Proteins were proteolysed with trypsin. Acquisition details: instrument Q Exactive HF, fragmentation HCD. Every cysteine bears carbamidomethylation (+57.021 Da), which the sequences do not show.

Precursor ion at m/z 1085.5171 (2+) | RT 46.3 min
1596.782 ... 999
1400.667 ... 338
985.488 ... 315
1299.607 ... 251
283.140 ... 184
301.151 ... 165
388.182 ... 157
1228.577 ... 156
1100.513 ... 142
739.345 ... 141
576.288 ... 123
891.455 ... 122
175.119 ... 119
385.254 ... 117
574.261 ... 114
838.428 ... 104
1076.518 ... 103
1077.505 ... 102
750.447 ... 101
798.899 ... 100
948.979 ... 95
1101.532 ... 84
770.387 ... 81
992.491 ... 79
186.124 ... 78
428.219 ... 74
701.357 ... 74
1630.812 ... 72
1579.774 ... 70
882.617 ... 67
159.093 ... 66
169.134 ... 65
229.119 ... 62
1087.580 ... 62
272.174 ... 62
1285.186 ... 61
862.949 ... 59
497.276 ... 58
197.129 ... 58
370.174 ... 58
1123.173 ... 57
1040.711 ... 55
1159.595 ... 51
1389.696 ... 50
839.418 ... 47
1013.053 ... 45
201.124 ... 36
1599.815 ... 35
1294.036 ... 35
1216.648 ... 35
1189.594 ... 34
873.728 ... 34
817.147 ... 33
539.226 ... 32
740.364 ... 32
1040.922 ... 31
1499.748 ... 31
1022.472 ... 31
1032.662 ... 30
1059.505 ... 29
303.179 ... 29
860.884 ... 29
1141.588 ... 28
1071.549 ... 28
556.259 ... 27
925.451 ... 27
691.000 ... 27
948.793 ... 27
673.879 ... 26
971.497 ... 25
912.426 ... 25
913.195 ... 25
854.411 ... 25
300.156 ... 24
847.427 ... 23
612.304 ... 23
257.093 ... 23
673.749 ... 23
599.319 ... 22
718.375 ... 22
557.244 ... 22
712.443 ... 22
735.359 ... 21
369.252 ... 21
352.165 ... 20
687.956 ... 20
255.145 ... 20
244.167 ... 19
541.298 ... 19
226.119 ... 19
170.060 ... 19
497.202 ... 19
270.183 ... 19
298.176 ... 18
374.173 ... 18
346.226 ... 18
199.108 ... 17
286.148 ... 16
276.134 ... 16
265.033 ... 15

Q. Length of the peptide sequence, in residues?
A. Its length is 18 residues.

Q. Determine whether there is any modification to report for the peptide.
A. Affirmative: deamidation on N3.

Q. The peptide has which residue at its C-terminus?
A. The residue is arginine (R).

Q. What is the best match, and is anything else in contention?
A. WSN(+0.98)GKPVTAQDFVYSWQR [probable]

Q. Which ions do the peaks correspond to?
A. y13 (1596.78), y11 (1400.67), y7 (985.49), y10 (1299.61), N(+0.98)GK internal (301.15), SN(+0.98)GK internal (388.18), y9 (1228.58), y8 (1100.51), y5 (739.35), y4 (576.29), y15++ (891.46), y1 (175.12), b5 (574.26), y6 (838.43), precursor-H2O++ (1076.52), y13++ (798.90), y16++ (948.98), b7 (770.39), y17++ (992.49), GK internal (186.12), y13-NH3 (1579.77), immonium W (159.09), PV-CO internal (169.13), y14++ (862.95), PVTAQ internal (497.28), PV internal (197.13), VT internal (201.12), y12 (1499.75), y2 (303.18), b5-H2O (556.26), b9-NH3 (925.45), b8-NH3 (854.41), PVTAQD internal (612.30), b5-NH3 (557.24), PVT internal (298.18), y2-NH3 (286.15)